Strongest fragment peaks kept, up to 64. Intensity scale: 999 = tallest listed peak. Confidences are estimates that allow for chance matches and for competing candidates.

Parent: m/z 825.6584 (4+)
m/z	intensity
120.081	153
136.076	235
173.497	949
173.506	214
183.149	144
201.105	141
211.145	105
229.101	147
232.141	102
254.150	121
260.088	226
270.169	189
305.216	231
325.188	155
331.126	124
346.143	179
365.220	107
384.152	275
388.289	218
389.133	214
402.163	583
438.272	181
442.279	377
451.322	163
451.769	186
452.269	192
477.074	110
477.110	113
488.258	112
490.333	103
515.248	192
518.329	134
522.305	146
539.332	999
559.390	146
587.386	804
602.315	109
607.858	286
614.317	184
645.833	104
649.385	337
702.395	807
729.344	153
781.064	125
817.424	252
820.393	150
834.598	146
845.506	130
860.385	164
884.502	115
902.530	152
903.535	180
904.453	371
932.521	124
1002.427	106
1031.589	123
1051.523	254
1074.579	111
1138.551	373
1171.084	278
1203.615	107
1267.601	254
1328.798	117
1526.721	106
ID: SGDAAIVDMVPGK(+304.21)PMC(+57.02)VESFSDYPPLGR, 99%
Modified residues: a TMTpro tag on K13 and carbamidomethylation on C16
Backbone bonds with an ion: 17 of 27
From protein: Elongation factor 1-alpha 1 (Eef1a1, P10126)
Measured neutral mass: 3298.604 Da
Residues the ladder does not order: S1-D3, P11-V17, P25-L26, G27-R28
What each peak is:
mz,ion
539.33,y5
702.40,y6
587.39,internal PGK(+304.21)
402.16,b5
442.28,y4
1138.55,y10
904.45,y8
1171.08,y18++
384.15,b5-H2O
1051.52,y9
1267.60,y11
817.42,y7
136.08,imm(Y)
305.22,cleaved tag
260.09,b3
389.13,internal PMC(+57.02)
515.25,b6
270.17,y5++
614.32,b7
346.14,internal VDM
860.39,b9
120.08,imm(F)
729.34,b8
229.10,internal PM
522.31,y5-NH3
183.15,internal PL-CO
201.11,internal PM-CO
781.06,y18+++
331.13,b4
254.15,internal VPG
365.22,internal PPLG
211.15,internal PL
490.33,internal GK(+304.21)
232.14,y2

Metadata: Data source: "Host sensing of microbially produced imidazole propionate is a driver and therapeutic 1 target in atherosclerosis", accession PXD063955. Biological source: Mus musculus. Digestion of the proteins employed trypsin. These are HCD spectra acquired on Orbitrap Fusion.